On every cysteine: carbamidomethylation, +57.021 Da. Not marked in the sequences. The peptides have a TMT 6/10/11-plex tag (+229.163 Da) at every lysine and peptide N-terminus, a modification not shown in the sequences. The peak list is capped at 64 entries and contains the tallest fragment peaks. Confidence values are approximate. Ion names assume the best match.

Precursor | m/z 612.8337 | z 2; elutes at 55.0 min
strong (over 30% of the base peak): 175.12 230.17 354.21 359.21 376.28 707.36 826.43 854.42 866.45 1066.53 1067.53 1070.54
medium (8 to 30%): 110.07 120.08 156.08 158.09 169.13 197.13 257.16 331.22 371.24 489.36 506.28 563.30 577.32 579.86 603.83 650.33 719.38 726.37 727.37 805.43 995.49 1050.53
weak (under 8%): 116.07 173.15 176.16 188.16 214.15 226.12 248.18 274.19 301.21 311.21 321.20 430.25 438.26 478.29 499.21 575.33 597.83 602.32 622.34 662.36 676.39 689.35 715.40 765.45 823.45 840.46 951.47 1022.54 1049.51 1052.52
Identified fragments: b6 = 854.42 | y1 = 175.12 | b5 = 707.36 | intact tag = 230.17 | y3-NH3 = 354.21 | a6 = 826.43 | y8 = 866.45 | b1 = 359.21 | a1 = 331.22 | imm(F) = 120.08 | PV-CO internal = 169.13 | PV internal = 197.13 | y3 = 371.24 | y7 = 719.38 | precursor-H2O^2 = 603.83 | b4 = 650.33 | b2 = 506.28 | y1-NH3 = 158.09 | y2-NH3 = 257.16 | b3 = 563.30 | b7 = 951.47 | y5 = 575.33 | a2 = 478.29 | a4 = 622.34 | y2 = 274.19 | b5-H2O = 689.35 | y6 = 662.36
Possible identities:
  EFGSGFPVR [secure]
Mods: only the fixed ones
Elemental formula: C54[13C]4H86N13[15N]O15
Measured neutral mass: 1223.653 Da
Order not fixed by the main ion series: none

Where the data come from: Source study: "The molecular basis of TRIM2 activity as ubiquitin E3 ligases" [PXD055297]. The study's record names Homo sapiens and Mus musculus. Lysis, reduction/alkylation, SP3 trypsin digestion, TMT isobaric labelling, pooling, offline high pH reversed-phase fractionation; nanoLC C18 with DDA on Orbitrap Fusion Lumos, positive mode. Conditions of this sample: method: TMT isobaric labelling, high pH reversed-phase fractionation, nanoLC-MS/MS DDA; fraction: fraction 11. Enzyme: trypsin. Fragmentation by HCD.